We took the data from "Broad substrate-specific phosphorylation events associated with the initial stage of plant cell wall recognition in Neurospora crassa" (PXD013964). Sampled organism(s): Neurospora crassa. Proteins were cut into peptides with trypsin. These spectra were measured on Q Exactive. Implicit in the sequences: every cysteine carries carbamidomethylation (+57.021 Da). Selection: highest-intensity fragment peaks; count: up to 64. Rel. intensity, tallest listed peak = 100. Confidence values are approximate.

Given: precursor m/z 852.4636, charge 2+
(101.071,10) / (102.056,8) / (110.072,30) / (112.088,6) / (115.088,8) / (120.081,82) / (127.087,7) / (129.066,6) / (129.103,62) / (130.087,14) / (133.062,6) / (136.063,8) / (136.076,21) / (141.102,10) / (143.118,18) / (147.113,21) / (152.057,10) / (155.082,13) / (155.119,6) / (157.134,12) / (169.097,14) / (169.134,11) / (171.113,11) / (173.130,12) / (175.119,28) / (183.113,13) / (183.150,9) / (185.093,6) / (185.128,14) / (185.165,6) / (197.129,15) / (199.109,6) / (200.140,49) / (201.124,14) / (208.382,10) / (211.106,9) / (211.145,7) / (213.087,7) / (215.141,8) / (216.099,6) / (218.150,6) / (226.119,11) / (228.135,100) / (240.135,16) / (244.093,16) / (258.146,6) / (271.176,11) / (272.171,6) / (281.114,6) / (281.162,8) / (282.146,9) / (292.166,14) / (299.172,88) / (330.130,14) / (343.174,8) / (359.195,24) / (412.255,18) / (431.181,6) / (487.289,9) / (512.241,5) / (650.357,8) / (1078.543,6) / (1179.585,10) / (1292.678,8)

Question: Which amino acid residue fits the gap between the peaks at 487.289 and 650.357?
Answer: The difference is 163.068, which corresponds to tyrosine (Y), residue mass 163.063.

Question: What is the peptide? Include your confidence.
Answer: NLAILTVDDVYKPDK (99%)

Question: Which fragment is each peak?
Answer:
147.11 y1
359.20 y3
487.29 y4
650.36 y5
1078.54 y9
1179.59 y10
1292.68 y11
228.14 b2
299.17 b3
412.26 b4
129.10 y1-H2O
130.09 y1-NH3
211.11 b2-NH3
281.16 b3-H2O
282.15 b3-NH3
200.14 a2
271.18 a3
157.13 internal LA-CO
173.13 internal TV-CO
183.11 internal TV-H2O
185.09 internal PD-CO
185.13 internal LA
197.13 internal LT-H2O
201.12 internal TV
213.09 internal PD
215.14 internal LT
292.17 internal YK
330.13 internal VDD
431.18 internal TVDD
136.08 immonium Y